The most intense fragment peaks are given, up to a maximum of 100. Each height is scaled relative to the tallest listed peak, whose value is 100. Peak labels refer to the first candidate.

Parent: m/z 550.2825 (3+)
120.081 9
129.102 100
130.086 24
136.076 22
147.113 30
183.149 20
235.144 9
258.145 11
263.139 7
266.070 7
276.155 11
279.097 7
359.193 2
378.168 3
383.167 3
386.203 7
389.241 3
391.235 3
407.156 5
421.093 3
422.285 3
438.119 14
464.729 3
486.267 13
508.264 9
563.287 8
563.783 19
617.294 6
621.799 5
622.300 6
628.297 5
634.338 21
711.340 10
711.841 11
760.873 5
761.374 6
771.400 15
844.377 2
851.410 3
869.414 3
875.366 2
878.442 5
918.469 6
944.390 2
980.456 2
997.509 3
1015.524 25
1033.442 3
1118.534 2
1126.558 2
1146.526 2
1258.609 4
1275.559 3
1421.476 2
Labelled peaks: 120.08: F immonium, 129.10: y1-H2O, 130.09: y1-NH3, 136.08: Y immonium, 147.11: y1, 235.14: int. VY-CO, 258.15: y2-H2O, 263.14: int. VY, 276.16: y2, 279.10: int. YD, 359.19: int. SSAL, 378.17: int. VYD, 383.17: int. HSSA, 386.20: y7²⁺, 389.24: y3, 391.24: b3, 407.16: int. YDQ, 508.26: y9²⁺, 563.29: y10-H2O²⁺, 563.78: y10-NH3²⁺, 617.29: b5-NH3, 621.80: b11-H2O²⁺, 622.30: b11-H2O²⁺+i, 634.34: y6, 711.34: y12²⁺, 711.84: y12²⁺+i, 760.87: y13²⁺, 761.37: y13²⁺+i, 771.40: y7, 878.44: b7, 918.47: y8, 1015.52: y9, 1126.56: y10-NH3, 1258.61: y11
Putative IDs: {"KVYDQPFHSSALEK": "confident"}
PTMs: none | Elemental formula: C75H113N19O23 | Monoisotopic mass: 1647.8257 Da | Mass error: -0.0 ppm | Intensity explained: 81% | Source protein: CST complex subunit STN1 (STN1, Q9H668) | Order not shown by the fragments: D4-Q5, S9-A11

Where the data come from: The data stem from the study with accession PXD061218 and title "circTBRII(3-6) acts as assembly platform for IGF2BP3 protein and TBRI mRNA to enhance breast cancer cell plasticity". The sample analysed here came from Homo sapiens. The sample: strain: MDA-MB-231; material: cell lysate; extract: RNA pull-down with biotinylated antisense probe, on-bead tryptic digest. Digested with trypsin. Note that the data were acquired on Orbitrap Exploris 480 with HCD fragmentation.